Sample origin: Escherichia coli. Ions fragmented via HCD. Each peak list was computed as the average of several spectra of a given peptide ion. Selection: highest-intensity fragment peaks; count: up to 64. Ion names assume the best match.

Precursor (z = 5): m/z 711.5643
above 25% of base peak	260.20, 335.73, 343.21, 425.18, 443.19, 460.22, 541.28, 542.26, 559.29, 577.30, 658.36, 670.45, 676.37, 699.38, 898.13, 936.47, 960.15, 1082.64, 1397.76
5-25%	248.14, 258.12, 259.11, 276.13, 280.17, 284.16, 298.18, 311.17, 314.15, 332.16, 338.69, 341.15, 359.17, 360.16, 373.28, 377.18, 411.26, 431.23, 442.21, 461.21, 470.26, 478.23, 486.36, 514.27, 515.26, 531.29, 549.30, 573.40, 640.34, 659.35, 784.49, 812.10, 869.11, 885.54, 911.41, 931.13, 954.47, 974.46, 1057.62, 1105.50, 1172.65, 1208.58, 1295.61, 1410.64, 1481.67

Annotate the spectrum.
260.20 [y2], 373.28 [y3], 486.36 [y4], 573.40 [y5], 670.45 [y6], 335.73 [y6(2+)], 784.49 [y7], 885.54 [y8], 1057.62 [y10], 1172.65 [y11], 1397.76 [y13], 699.38 [y13(2+)], 869.11 [y23(3+)], 898.13 [y24(3+)], 936.47 [y25(3+)], 960.15 [y26(3+)], 276.13 [b2], 377.18 [b3], 478.23 [b4], 577.30 [b5], 676.37 [b6], 258.12 [b2-H2O], 259.11 [b2-NH3], 359.17 [b3-H2O], 360.16 [b3-NH3], 460.22 [b4-H2O], 559.29 [b5-H2O], 658.36 [b6-H2O], 248.14 [a2], 549.30 [a5], 280.17 [int. PSL-H2O], 298.18 [int. PSL], 341.15 [int. PQD], 411.26 [int. PSLL], 659.35 [b6-H2O M+1]

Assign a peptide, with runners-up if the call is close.
QFTTVVADSGDIESIRHYHPQDATTNPSLLLK (confidence 99%)

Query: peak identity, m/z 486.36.
At m/z 486.36 the ion is y4, which denotes the last 4 residues (LLLK), charge 1+.

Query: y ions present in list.
y2, y3, y4, y5, y6, y7, y8, y10, y11, y13, y23, y24, y25 and y26.